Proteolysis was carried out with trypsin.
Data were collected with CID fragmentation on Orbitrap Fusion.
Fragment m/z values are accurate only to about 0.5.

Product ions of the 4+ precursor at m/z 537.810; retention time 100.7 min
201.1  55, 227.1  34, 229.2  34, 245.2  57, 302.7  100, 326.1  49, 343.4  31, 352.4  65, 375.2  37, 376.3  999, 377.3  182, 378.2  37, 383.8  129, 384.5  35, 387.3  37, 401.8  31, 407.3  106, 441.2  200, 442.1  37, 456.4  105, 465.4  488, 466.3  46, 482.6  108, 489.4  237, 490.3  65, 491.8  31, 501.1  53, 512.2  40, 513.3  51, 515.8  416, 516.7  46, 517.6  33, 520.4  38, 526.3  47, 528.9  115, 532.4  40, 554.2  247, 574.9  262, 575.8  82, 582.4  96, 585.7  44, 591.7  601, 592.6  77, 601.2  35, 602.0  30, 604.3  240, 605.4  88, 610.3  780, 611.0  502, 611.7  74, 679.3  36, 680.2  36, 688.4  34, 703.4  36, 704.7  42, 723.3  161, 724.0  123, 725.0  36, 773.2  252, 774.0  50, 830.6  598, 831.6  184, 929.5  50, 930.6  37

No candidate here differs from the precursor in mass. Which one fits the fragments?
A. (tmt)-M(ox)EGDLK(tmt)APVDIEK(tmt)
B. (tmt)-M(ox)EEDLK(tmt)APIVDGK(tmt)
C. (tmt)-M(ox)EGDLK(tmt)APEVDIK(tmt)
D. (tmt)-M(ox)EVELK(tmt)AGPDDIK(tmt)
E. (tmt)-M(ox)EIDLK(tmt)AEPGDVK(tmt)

C.

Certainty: 99%
Fragment annotation:
  302.7 y3++
  376.3 y1
  456.4 y6-H2O++
  465.4 y6++
  489.4 y2
  490.3 y2 isotope
  501.1 y7++
  574.9 b6++
  591.7 y12+++
  604.3 y3
  605.4 y3 isotope
  610.3 b7++
  703.4 y4
  723.3 b9++
  773.2 b10++
  830.6 b11++
  929.5 y6
  930.6 y6 isotope